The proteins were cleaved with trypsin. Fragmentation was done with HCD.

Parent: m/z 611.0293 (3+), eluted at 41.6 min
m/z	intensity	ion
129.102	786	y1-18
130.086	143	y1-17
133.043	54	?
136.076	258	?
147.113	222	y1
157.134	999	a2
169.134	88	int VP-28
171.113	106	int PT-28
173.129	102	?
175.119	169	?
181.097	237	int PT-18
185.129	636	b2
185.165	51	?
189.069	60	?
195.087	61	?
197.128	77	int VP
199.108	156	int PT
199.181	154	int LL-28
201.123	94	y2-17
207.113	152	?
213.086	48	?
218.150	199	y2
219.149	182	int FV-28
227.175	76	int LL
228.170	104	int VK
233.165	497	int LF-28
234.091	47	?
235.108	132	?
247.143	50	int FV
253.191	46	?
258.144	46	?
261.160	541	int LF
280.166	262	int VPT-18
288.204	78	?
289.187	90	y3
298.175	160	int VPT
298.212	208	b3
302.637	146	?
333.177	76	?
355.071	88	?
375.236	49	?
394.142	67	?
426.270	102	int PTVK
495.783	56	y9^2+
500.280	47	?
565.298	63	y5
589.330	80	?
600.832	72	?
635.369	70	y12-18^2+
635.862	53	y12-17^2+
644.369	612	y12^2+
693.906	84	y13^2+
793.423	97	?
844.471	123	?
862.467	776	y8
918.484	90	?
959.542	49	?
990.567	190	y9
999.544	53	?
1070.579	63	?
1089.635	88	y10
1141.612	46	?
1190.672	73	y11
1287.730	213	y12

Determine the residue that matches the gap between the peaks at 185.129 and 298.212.
The distance between the peaks is 113.083, which fits the residue mass of leucine or isoleucine (L/I), 113.084.

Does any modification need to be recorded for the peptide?
No, none.

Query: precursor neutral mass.
Applying (m/z − 1.00728) × 3 yields 1830.066 Da.

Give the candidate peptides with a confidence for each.
ALLFVPTVKPSIFEAAK
Certainty: 99%

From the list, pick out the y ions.
y1, y2, y3, y5, y8, y9, y10, y11, y12 and y13.